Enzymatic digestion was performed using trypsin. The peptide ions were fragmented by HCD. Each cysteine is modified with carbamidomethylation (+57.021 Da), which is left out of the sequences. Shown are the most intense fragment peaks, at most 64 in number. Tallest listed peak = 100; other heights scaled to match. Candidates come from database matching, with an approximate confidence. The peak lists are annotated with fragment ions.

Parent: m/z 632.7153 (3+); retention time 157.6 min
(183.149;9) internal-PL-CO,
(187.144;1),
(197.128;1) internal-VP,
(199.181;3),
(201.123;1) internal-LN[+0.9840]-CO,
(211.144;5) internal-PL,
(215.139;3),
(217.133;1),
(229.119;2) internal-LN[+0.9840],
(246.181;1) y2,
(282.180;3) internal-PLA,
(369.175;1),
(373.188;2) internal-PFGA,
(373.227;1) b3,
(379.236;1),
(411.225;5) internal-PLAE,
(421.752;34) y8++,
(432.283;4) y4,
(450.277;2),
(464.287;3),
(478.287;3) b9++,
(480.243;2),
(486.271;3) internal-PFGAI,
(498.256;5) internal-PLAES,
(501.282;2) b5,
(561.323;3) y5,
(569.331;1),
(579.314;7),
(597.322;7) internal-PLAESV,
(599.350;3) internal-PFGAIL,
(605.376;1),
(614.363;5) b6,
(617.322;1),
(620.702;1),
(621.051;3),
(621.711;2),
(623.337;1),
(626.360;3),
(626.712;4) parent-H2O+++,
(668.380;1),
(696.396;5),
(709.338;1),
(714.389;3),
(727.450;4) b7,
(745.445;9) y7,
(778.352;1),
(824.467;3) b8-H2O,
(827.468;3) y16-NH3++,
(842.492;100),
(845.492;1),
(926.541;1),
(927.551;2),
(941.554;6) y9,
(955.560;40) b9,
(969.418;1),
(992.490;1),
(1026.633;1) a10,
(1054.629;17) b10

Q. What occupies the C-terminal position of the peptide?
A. Lysine, written K.

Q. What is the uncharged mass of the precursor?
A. M = (m/z − 1.00728) × 3 = 1895.124 Da.

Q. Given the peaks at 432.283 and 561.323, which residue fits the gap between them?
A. Gap 129.040: glutamate (E), residue mass 129.043.

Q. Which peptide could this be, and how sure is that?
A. KPFGAILN[+0.9840]LVPLAESVVK
Confidence in the match: very strong

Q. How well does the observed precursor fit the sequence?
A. Computed m/z 632.7117, giving +5.7 ppm error.